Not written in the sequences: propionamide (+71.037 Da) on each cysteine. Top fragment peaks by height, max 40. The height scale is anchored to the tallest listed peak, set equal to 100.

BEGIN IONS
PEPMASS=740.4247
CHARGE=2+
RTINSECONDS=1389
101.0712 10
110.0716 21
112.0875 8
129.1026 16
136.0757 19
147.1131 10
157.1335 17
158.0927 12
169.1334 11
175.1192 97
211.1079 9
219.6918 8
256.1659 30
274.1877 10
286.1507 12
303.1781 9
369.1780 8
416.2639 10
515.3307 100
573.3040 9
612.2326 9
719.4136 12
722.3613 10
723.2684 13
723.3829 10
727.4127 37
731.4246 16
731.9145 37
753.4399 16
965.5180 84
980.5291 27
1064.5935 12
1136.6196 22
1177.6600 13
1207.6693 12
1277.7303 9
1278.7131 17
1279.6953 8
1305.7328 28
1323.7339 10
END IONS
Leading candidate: IAAAGVNRPDVLQR [fairly confident]
PTMs: none
Monoisotopic mass: 1478.8318 Da
Precursor error: +2.1 ppm
Assigned peaks: 101.0712 -> imm. Q; 112.0875 -> imm. R-NH3; 157.1335 -> a2; 158.0927 -> y1-NH3; 175.1192 -> y1; 256.1659 -> b3; 286.1507 -> y2-NH3; 303.1781 -> y2; 416.2639 -> y3; 515.3307 -> y4; 727.4127 -> y6; 731.4246 -> precursor-H2O++; 731.9145 -> precursor-NH3++; 753.4399 -> b8; 965.5180 -> b10; 980.5291 -> y8-NH3; 1064.5935 -> b11; 1136.6196 -> y10-NH3; 1177.6600 -> b12; 1207.6693 -> y11-NH3; 1277.7303 -> a13; 1305.7328 -> b13

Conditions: Proteolysis: trypsin. The experiment used Q Exactive as its mass spectrometer.